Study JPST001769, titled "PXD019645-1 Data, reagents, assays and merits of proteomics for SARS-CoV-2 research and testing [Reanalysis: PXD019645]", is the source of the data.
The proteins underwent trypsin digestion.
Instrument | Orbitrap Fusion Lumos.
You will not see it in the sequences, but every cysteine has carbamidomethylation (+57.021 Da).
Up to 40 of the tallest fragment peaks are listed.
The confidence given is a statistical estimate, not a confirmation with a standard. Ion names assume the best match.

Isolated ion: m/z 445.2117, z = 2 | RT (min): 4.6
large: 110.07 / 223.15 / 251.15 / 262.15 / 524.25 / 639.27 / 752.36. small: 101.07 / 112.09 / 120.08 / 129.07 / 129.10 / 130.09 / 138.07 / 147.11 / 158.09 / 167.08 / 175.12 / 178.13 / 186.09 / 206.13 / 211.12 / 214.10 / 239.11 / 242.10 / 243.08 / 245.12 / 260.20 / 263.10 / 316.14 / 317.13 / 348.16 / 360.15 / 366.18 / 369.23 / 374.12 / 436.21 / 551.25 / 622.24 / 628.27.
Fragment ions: H immonium = 110.07, R-NH3 immonium = 112.09, F immonium = 120.08, y1-NH3 = 158.09, y1 = 175.12, a2 = 223.15, y2-NH3 = 245.12, b2 = 251.15, y2 = 262.15, internal DF = 263.10, b3-H2O = 348.16, y3-NH3 = 360.15, b3 = 366.18, y4 = 524.25, y5-NH3 = 622.24, b5 = 628.27, y5 = 639.27, y6 = 752.36
Peptide: HLDFDSR
Probability: 99%
Chemical formula: C38H56N12O13
Mass error: -0.1 ppm
Order not shown by the fragments: F4-D5